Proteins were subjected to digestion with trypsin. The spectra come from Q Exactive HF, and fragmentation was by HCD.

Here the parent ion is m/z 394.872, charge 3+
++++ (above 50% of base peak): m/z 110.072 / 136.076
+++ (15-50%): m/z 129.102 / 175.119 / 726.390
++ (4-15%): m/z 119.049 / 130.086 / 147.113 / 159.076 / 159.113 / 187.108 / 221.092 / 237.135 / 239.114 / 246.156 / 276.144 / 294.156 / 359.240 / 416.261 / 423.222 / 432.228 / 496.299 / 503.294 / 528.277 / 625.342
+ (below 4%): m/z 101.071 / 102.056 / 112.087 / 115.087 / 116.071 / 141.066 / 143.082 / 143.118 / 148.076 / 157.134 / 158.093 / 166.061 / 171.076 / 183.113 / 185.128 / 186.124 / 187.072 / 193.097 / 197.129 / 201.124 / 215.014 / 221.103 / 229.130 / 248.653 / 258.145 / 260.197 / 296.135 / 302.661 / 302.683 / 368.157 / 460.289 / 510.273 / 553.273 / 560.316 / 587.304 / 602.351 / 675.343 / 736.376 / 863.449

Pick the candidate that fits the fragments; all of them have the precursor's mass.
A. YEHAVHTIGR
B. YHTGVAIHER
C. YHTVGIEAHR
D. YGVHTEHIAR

Pick D, YGVHTEHIAR. Ion types: b and y; matched: 2 for A, 3 for B, 3 for C and 11 for D.

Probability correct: 0.99
Peaks accounted for: 136.076 -> immonium Y, 110.072 -> immonium H, 726.390 -> y(6), 175.119 -> y(1), 359.240 -> y(3), 246.156 -> y(2), 496.299 -> y(4), 625.342 -> y(5), 221.092 -> b(2), 423.222 -> y(7)-18(2+), 432.228 -> y(7)(2+), 294.156 -> internal GVH, 237.135 -> internal VH, 239.114 -> internal HT, 102.056 -> immonium E, 193.097 -> a(2), 229.130 -> y(2)-17, 510.273 -> y(9)(2+), 368.157 -> internal HTE, 112.087 -> immonium R-17, 863.449 -> y(7), 158.093 -> y(1)-17, 157.134 -> internal IA-28, 221.103 -> internal HT-18, 185.128 -> internal IA, 248.653 -> y(4)(2+)